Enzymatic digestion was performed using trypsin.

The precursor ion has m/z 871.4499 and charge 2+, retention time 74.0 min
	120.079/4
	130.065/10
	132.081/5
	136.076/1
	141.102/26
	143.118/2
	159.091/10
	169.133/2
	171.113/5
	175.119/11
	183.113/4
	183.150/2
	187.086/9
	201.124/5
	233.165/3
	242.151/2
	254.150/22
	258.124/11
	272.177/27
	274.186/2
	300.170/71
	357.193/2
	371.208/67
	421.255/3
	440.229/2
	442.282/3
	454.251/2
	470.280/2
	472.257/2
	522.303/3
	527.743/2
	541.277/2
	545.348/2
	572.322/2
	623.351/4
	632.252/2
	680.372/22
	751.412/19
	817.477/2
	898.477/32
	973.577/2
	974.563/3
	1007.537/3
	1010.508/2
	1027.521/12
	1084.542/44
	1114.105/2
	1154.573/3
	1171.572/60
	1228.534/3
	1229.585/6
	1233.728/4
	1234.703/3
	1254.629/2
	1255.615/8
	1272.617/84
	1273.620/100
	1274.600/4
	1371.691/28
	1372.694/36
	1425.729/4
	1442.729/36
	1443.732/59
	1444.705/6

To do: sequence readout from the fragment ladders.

At charge 2+, a precursor m/z of 871.4499 gives a neutral mass of 1740.885 Da.

The y ladder begins at 19.018 (water plus a proton) and is read from the C-terminus:
y1 175.119: +156.101 = R
y2 274.186: +99.067 = V
y3 421.255: +147.069 = F
y4 522.303: +101.048 = T
y5 623.351: +101.048 = T
y6 680.372: +57.021 = G
y7 751.412: +71.040 = A
y8 898.477: +147.065 = F
y9 1027.521: +129.044 = E
y10 1084.542: +57.021 = G
y11 1171.572: +87.030 = S
y12 1272.617: +101.045 = T
y13 1371.691: +99.074 = V
y14 1442.729: +71.038 = A
End of the y ladder to MH+: 299.16 = tentatively L/I + W, order unknown

Reading the b ions from the N-terminus, with a proton (1.007) as the start:
b2 300.170: +299.163 = tentatively L/I + W, order unknown
b3 371.208: +71.038 = A
b4 470.280: +99.072 = V

The steps fix <gap 299.163>AVTSGEFAGTTFVR, where a mass stands for residues that they leave open.

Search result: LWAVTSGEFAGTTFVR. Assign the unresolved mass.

LW weighs 299.163, for the gap of 299.163.
Total: 1740.884 Da calculated, 1740.885 Da from the precursor.

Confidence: 0.99
Identified fragments:
120.079,immonium F
143.118,int AV-CO
159.091,immonium W
171.113,int AV
175.119,y1
183.113,int VT-H2O
201.124,int VT
258.124,int WA
272.177,a2
274.186,y2
300.170,b2
357.193,int WAV
371.208,b3
421.255,y3
442.282,a4
470.280,b4
522.303,y4
623.351,y5
680.372,y6
751.412,y7
898.477,y8
1027.521,y9
1084.542,y10
1171.572,y11
1272.617,y12
1273.620,y12 isotope
1371.691,y13
1372.694,y13 isotope
1442.729,y14
1443.732,y14 isotope